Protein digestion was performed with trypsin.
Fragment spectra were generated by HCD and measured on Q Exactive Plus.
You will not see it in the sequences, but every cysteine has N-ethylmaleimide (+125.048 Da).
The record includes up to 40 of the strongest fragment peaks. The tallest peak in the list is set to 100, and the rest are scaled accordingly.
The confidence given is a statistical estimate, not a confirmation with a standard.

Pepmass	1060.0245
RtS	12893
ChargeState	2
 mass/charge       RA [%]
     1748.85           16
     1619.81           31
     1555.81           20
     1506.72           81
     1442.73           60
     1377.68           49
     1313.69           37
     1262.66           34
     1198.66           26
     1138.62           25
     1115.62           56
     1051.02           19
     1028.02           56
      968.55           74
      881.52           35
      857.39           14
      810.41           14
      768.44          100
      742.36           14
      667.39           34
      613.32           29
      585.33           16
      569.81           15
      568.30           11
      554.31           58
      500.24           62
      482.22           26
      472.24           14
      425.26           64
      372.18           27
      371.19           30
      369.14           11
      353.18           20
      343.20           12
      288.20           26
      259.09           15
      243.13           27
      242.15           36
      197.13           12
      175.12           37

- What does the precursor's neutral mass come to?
  2118.034 Da. Working: subtract the proton mass 1.00728 from the m/z, then multiply by 2.

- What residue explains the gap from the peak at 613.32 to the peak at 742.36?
  For a gap of 129.04, the match is glutamate (E), with residue mass 129.04.

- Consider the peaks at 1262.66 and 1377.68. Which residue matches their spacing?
  The residue mass of aspartate (D) is 115.03, which matches the gap of 115.02.

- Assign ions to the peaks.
  * 768.44 = y6+
* 1506.72 = y12+
* 968.55 = y8+
* 425.26 = y3+
* 500.24 = b5+
* 1442.73 = y12-CH4SO+
* 554.31 = y4+
* 1115.62 = y9+
* 1028.02 = prec-CH4SO++
* 1377.68 = y11+
* 1313.69 = y11-CH4SO+
* 175.12 = y1+
* 242.15 = b3+
* 881.52 = y7+
* 667.39 = y5+
* 1262.66 = y10+
* 1619.81 = y13+
* 371.19 = b4+
* 613.32 = b6+
* 372.18 = LEE internal
* 243.13 = LE internal
* 288.20 = y2+
* 1198.66 = y10-CH4SO+
* 482.22 = b5-H2O+
* 1555.81 = y13-CH4SO+
* 353.18 = b4-H2O+
* 1051.02 = prec-H2O++
* 585.33 = a6+
* 1748.85 = y14+
* 259.09 = EE internal
* 857.39 = b8+
* 472.24 = a5+
* 810.41 = y13++
* 742.36 = b7+
* 343.20 = a4+

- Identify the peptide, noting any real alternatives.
  GALEEIEDM[+15.9949]FSITLEHLR - 99%

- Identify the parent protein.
  Protein argonaute-2 (AGO2, Q9VUQ5), residues 1002 to 1019; it is shared, with other genes numbering 1.

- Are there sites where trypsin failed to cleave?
  The peptide contains none.